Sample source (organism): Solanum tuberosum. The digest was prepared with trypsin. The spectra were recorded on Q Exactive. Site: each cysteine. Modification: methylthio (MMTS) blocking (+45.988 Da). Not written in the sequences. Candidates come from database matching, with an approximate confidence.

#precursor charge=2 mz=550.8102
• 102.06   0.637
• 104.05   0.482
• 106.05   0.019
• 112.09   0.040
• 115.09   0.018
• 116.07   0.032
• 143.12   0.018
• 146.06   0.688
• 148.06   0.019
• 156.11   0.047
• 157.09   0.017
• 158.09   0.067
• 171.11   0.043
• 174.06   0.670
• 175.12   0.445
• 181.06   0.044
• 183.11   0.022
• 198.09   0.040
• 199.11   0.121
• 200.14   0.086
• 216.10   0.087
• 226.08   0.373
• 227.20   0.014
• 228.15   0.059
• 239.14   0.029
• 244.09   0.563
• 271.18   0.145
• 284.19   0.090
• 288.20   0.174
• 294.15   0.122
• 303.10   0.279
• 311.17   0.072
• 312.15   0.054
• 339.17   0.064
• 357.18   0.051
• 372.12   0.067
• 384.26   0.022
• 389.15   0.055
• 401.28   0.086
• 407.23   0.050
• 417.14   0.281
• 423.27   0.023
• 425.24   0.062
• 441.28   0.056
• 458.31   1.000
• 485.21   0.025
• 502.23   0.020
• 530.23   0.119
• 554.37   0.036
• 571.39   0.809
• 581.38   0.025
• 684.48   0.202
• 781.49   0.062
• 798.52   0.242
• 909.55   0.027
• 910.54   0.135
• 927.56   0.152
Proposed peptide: [Acetyl]-MENLLGLLR
Match probability: 99%
Molecular formula: C48H85N13O14S
Mass error: -0.1 ppm
Matched intensity: 76%
Order not shown by the fragments: L8-R9
Fragment annotation:
- Imm-E, 102.06
- Imm-M, 104.05
- Imm-R-NH3, 112.09
- LG-CO internal, 143.12
- a1+, 146.06
- y1-NH3+, 158.09
- LG internal, 171.11
- EN-CO internal, 216.10
- EN-H2O internal, 226.08
- EN internal, 244.09
- y2-NH3+, 271.18
- y2+, 288.20
- b2+, 303.10
- ENL-H2O internal, 339.17
- ENL internal, 357.18
- y3-NH3+, 384.26
- a3+, 389.15
- y3+, 401.28
- b3+, 417.14
- y4-NH3+, 441.28
- y4+, 458.31
- a4+, 502.23
- b4+, 530.23
- y5-NH3+, 554.37
- y5+, 571.39
- y6+, 684.48
- y7-NH3+, 781.49
- y7+, 798.52
- y8-H2O+, 909.55
- y8-NH3+, 910.54
- y8+, 927.56